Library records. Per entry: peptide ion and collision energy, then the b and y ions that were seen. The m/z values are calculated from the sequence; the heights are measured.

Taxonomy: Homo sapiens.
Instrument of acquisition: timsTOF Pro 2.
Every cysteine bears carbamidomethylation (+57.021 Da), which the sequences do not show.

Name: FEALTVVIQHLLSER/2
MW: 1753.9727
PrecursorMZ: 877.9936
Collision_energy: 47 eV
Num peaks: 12
348.1554 100 b3
504.2776 58 y4
617.3617 93 y5
661.3555 83 b6
754.4206 78 y6
882.4792 36 y7
995.5632 81 y8
1094.6317 77 y9
1138.6255 15 b10
1193.7001 67 y10
1294.7478 42 y11
1478.8689 56 y13

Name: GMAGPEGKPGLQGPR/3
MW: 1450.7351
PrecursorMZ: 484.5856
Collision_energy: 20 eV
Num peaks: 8
329.1932 30 y3
364.6734 96 b8^2+
457.2518 85 y4
498.2526 100 b11^2+
562.2819 89 b12^2+
724.4100 82 y7
728.3396 60 b8
995.4979 74 b11

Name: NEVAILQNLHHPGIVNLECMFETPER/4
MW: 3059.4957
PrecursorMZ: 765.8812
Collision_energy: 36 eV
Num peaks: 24
343.1612 31 b3
401.2143 30 y3
414.1983 25 b4
502.2620 100 y4
527.2824 36 b5
631.3046 91 y5
640.3665 36 b6
656.2890 20 y10^2+
712.3757 90 b13^2+
713.3105 14 y11^2+
768.4250 50 b7
778.3730 88 y6
875.4734 59 b16^2+
882.4680 51 b8
909.4135 30 y7
932.0154 57 b17^2+
995.5520 37 b9
996.5367 51 b18^2+
1033.4828 75 y17^2+
1069.4441 36 y8
1076.5520 32 b19^2+
1147.0463 42 y19^2+
1198.4867 34 y9
1269.6698 27 b11

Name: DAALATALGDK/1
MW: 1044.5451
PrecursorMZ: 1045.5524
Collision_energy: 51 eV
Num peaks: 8
432.2453 92 y4
442.2296 76 b5
604.3301 95 y6
614.3144 92 b7
675.3672 100 y7
727.3985 64 b8
784.4199 65 b9
930.5255 86 y10

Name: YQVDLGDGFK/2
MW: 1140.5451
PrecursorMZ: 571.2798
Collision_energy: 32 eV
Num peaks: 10
292.1292 57 b2
351.2027 69 y3
391.1976 75 b3
466.2296 44 y4
523.2511 55 y5
636.3351 53 y6
676.3301 32 b6
751.3621 65 y7
850.4305 100 y8
978.4891 47 y9

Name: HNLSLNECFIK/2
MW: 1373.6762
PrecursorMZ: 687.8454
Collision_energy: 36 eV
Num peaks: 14
365.1932 100 b3
565.3093 44 b5
567.2960 37 y4
679.3522 65 b6
696.3385 42 y5
808.3948 46 b7
810.3815 21 y6
923.4655 36 y7
968.4254 24 b8
1010.4976 50 y8
1115.4939 21 b9
1123.5817 25 y9
1228.5779 14 b10
1237.6245 32 y10

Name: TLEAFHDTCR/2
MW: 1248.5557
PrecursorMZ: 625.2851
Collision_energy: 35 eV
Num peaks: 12
215.1390 20 b2
335.1496 29 y2
344.1816 100 b3
415.2187 25 b4
436.1973 39 y3
551.2242 54 y4
688.2831 48 y5
699.3461 34 b6
835.3516 48 y6
906.3887 100 y7
1035.4313 27 y8
1075.4513 18 b9

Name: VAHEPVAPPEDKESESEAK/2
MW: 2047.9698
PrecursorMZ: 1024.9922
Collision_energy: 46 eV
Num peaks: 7
437.2143 100 b4
633.3355 57 b6
704.3726 81 b7
779.3417 22 y7
1027.5208 38 b10
1142.5476 55 b11
1345.6118 33 y12

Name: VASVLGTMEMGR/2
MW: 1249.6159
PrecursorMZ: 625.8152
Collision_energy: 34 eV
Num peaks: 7
492.2235 30 y4
623.2640 76 y5
724.3116 36 y6
781.3331 100 y7
894.4172 23 y8
1080.5176 37 y10
1151.5547 47 y11

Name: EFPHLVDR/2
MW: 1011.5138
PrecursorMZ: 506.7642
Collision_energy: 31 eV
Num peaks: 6
389.2143 76 y3
502.2984 86 y4
624.3140 28 b5
639.3573 46 y5
736.4100 100 y6
883.4785 45 y7

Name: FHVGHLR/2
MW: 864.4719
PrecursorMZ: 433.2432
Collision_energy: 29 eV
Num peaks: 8
285.1346 48 b2
288.2030 81 y2
384.2030 56 b3
425.2619 48 y3
482.2834 95 y4
581.3518 100 y5
691.3674 44 b6
718.4107 45 y6

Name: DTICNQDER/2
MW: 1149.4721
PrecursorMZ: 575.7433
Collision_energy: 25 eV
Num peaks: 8
304.1616 32 y2
419.1885 33 y3
490.1966 29 b4
547.2471 27 y4
661.2900 32 y5
732.2981 31 b6
821.3206 100 y6
934.4047 9 y7

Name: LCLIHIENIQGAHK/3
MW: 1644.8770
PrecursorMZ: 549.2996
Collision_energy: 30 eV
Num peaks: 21
274.1220 18 b2
384.2116 56 y7^2+
387.2061 41 b3
412.2303 50 y4
448.7329 62 y8^2+
497.2629 51 b8^2+
540.2889 36 y5
573.8044 44 y10^2+
617.8343 65 b10^2+
630.3464 63 y11^2+
637.3490 35 b5
686.8884 73 y12^2+
750.4331 27 b6
766.9037 100 y13^2+
767.4159 33 y7
879.4757 22 b7
896.4584 57 y8
993.5186 29 b8
1009.5425 30 y9
1146.6014 40 y10
1362.7198 26 b12